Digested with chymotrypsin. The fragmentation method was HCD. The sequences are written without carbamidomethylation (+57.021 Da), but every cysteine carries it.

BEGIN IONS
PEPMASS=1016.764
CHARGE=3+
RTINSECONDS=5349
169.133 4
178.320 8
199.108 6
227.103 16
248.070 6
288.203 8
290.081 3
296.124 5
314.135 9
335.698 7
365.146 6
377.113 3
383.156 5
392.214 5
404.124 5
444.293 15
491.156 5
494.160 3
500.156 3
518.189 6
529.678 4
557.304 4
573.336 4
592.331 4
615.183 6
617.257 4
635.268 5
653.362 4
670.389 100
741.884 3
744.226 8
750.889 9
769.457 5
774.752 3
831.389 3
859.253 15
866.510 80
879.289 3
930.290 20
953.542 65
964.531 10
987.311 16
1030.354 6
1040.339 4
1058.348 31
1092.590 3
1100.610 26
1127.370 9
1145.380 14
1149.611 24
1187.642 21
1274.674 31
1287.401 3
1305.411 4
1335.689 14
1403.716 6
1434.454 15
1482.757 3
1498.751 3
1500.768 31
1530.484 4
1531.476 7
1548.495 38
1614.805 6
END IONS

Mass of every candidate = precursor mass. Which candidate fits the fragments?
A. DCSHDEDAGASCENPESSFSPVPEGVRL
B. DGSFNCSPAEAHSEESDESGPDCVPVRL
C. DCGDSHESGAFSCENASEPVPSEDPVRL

A, namely DCSHDEDAGASCENPESSFSPVPEGVRL. Totals of matched b and y ions: 29 for A, 1 for B and 1 for C.

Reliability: good, 90%
Peaks accounted for:
y2: 288.203
y4: 444.293
y5: 573.336
y6: 670.389
y6 2+: 335.698
y7: 769.457
y8: 866.510
y9: 953.542
y10: 1100.610
y11: 1187.642
y12: 1274.674
y13: 1403.716
y14: 1500.768
y14 2+: 750.889
y15: 1614.805
b4: 500.156
b5: 615.183
b6: 744.226
b7: 859.253
b8: 930.290
b9: 987.311
b9 2+: 494.160
b10: 1058.348
b10 2+: 529.678
b11: 1145.380
b12: 1305.411
b13: 1434.454
b14: 1548.495
b14 2+: 774.752
y6-NH3: 653.362
y14-H2O: 1482.757
y14-H2O 2+: 741.884
b10-H2O: 1040.339
b11-H2O: 1127.370
b12-H2O: 1287.401
b14-H2O: 1530.484
b14-NH3: 1531.476
b16-NH3 2+: 879.289
a2: 248.070
a10: 1030.354
internal PE-CO: 199.108
internal PE: 227.103
internal CE: 290.081
internal PES-H2O: 296.124
internal PES: 314.135
internal SCE: 377.113
internal CEN: 404.124
internal SCEN: 491.156
internal PESSFS: 635.268